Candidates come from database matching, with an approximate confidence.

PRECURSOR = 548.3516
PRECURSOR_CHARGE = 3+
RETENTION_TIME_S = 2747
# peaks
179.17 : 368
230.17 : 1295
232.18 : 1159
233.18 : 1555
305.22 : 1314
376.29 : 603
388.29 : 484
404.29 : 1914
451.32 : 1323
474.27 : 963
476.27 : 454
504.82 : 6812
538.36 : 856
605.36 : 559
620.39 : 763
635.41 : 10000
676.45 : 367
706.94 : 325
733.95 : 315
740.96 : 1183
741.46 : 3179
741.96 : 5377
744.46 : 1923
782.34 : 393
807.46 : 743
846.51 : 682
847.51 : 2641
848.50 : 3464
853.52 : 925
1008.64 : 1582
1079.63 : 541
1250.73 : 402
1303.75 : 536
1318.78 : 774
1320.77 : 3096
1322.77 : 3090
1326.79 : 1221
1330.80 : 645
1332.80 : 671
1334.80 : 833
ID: (tmtpro)-VK(tmtpro)GDPSK(tmtpro)
Conf.: 99%
Close rivals: n/a
PTMs: a TMTpro tag on the N-terminus, a TMTpro tag on K2 and a TMTpro tag on K7; Theoretical neutral mass: 1642.0235 Da; Precursor error: +5.7 ppm; Protein: SAFB-like transcription modulator (Sltm, Q8CH25); Species: Mus musculus; Measured neutral mass: 1642.033 Da; Residues whose order the peaks leave open: G3-D4
Ions assigned: 451.32 is y1, 538.36 is y2, 635.41 is y3, 807.46 is y5, 620.39 is y6 2+, 404.29 is b1, 1008.64 is b4, 504.82 is b4 2+, 376.29 is a1, 605.36 is internal K(tmtpro)GD, 305.22 is intact tag

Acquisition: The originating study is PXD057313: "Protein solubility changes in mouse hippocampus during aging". Species of origin: Mus musculus. Sample details: run type: fraction series; material: hippocampus; fraction: 13. The digest was prepared with trypsin. Setup: Orbitrap Exploris 480, HCD.